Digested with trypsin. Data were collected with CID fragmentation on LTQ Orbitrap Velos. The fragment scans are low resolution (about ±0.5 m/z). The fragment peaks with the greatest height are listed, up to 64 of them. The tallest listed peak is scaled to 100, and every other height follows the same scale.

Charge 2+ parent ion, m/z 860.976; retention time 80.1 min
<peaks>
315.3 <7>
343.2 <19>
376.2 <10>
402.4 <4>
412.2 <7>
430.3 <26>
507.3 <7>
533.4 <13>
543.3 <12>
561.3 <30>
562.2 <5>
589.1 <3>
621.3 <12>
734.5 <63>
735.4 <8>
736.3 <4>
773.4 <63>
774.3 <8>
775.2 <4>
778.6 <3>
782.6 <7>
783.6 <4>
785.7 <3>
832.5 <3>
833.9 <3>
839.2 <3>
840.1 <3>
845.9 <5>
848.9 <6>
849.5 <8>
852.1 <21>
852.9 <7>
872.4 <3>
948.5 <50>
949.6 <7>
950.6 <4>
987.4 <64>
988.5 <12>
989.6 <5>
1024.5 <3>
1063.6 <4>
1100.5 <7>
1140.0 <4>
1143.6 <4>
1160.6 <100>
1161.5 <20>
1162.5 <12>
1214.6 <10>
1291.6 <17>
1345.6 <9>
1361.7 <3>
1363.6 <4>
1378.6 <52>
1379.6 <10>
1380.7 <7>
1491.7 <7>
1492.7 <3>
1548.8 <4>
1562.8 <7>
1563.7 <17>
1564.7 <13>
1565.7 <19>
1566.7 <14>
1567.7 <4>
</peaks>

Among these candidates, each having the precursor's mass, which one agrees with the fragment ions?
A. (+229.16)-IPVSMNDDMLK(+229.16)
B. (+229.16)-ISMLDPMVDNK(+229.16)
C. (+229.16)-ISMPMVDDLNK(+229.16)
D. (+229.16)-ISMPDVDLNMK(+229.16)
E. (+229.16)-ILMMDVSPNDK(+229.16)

(+229.16)-ISMPDVDLNMK(+229.16), listed as D. Compare the matched b and y ions: 5 for A, 8 for B, 10 for C, 19 for D and 5 for E.

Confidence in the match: 0.99
Peak annotations: y8 1160.6 | b7 987.4 | y4 734.5 | b5 773.4 | y10 1378.6 | y6 948.5 | b3 561.3 | b2 430.3 | precursor-H2O++ 852.1 | y8 M+1 1161.5 | b1 343.2 | y9 1291.6 | a3 533.4 | b3-H2O 543.3 | b7 M+1 988.5 | y3 621.3 | y10 M+1 1379.6 | y1 376.2 | b9 1214.6 | b10 1345.6 | y4 M+1 735.4 | y5 849.5 | b5 M+1 774.3 | a1 315.3 | y6 M+1 949.6 | y2 507.3 | b8 1100.5 | b2-H2O 412.2 | b3 M+1 562.2 | y7 1063.6 | a2 402.4 | y8-NH3 1143.6 | y5-NH3 832.5 | b6 872.4 | y10-NH3 1361.7